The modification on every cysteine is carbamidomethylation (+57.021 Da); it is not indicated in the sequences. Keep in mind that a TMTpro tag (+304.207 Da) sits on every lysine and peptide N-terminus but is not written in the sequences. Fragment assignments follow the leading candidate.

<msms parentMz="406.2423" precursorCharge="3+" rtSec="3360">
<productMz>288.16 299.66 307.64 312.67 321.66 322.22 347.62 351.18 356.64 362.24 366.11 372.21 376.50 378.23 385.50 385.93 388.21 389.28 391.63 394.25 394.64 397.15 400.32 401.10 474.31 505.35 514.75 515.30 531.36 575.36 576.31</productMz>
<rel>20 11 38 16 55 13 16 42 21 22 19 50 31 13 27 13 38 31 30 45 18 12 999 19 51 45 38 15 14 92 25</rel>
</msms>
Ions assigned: b4++ at 372.21, precursor-H2O+++ at 400.32, y3 at 474.31, b2 at 505.35, y4 at 575.36, y4 iso1 at 576.31
Proposed peptide: VTHTWLR
Reliability: fairly confident
Modified residues: only the fixed ones; Calculated mass: 1215.7049 Da; Mass error: +0.2 ppm; Backbone bonds with an ion: 3 of 6; Residues whose order the peaks leave open: V1-T2, W5-R7

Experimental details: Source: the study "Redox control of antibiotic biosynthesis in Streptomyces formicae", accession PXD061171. Species: Streptomyces formicae. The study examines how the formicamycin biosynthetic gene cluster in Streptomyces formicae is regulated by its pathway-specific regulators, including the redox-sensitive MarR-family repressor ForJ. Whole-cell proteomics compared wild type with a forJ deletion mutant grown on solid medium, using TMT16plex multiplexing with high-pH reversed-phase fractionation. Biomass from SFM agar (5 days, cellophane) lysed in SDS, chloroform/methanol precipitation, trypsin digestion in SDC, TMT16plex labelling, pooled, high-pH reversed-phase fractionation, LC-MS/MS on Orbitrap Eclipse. Recorded for this sample: material: whole-cell biomass; medium: SFM agar; time: 5 days growth. Cleavage enzyme: trypsin. Fragment spectra were generated by CID and measured on Orbitrap Eclipse. MS2 resolution: low (0.5 m/z tolerance).